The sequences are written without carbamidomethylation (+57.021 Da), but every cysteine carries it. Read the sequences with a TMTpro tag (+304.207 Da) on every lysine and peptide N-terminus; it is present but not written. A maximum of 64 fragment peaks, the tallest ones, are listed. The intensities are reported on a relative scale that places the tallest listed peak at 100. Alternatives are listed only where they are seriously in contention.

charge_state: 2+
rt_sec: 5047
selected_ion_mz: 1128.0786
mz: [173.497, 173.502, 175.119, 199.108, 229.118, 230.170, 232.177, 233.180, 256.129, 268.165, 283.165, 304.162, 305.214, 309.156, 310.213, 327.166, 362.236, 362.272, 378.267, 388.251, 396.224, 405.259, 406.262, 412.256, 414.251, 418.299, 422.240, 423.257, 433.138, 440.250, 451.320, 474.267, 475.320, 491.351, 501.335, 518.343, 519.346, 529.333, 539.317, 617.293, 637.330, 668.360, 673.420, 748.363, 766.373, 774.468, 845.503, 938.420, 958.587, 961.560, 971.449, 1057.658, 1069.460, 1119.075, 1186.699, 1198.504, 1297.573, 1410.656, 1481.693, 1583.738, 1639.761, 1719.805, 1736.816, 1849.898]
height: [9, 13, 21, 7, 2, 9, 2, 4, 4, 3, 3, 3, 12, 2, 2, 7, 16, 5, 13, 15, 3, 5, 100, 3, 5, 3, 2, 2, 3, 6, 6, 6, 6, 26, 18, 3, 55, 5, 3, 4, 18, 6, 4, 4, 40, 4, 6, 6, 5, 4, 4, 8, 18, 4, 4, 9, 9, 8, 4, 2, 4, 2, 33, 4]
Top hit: TIPGTALVEMGDEYAVER [confident, 99%]
Modifications: only the fixed ones
Molecular formula: C92[13C]7H160N22[15N]2O33S
Calculated mass: 2254.1476 Da
Matched intensity: 75%
Cleavages seen: 15 of 17
Order not shown by the fragments: G11-D12, A15-V16
Annotation: 406.26: b1, 519.35: b2, 766.37: y6, 1736.82: y16, 491.35: a2, 175.12: y1, 501.34: b2-H2O, 637.33: y5, 1069.46: y9, 378.27: a1, 305.21: whole tag, 1297.57: y11, 1198.50: y10, 1410.66: y12, 1057.66: b8, 327.17: int(PGTA), 938.42: y8, 845.50: b6, 474.27: y4, 440.25: int(PGTAL), 958.59: b7, 774.47: b5, 1639.76: y15, 1481.69: y13, 1186.70: b9, 1849.90: y17, 748.36: y6-H2O, 1119.08: precursor-H2O++, 256.13: int(PGT), 673.42: b4, 539.32: int(PGTALV), 304.16: y2, 268.17: int(IPG), 433.14: int(EMGD), 229.12: int(VE)

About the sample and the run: The sample comes from Rattus norvegicus. Sample details: material: whole brain. Protein digestion was performed with trypsin. Instrument and fragmentation method: Orbitrap Fusion, HCD.